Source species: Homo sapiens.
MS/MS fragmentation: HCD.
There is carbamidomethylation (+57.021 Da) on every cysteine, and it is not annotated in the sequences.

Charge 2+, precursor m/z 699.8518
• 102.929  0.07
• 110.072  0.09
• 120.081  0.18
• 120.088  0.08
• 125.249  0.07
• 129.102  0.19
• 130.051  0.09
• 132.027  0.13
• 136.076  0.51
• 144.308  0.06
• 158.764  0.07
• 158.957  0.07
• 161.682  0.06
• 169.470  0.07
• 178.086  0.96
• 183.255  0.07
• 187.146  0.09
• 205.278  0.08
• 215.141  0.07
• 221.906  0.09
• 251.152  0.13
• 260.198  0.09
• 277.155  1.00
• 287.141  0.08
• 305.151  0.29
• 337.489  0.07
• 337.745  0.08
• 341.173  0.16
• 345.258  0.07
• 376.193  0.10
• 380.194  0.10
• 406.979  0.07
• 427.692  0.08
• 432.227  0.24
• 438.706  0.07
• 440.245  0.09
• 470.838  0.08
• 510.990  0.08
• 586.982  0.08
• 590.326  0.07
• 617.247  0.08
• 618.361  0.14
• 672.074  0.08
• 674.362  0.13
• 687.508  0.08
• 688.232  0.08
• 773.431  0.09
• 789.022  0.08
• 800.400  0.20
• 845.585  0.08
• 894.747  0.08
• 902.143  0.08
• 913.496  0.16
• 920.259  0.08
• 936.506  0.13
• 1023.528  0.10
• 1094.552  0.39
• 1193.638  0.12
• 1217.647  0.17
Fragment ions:
ion	m/z
Imm-H	110.072
Imm-Y	136.076
a1	178.086
internal-HL	251.152
a2	277.155
b2-H2O	287.141
b2	305.151
b3	376.193
y3	432.227
y5	674.362
y6	773.431
y7	936.506
y8	1023.528
y9	1094.552
y10	1193.638
b10	1217.647
Best candidate: [+42.0106]-YVASYVLEHLY
Confidence: 0.99
Also possible: none
Modified residues: acetylation on the N-terminus | Precursor mass error: +1.7 ppm | Share of listed intensity explained: 53% | Bond coverage: 8 of 10 | Organism: Homo sapiens | Neutral mass: 1397.689 Da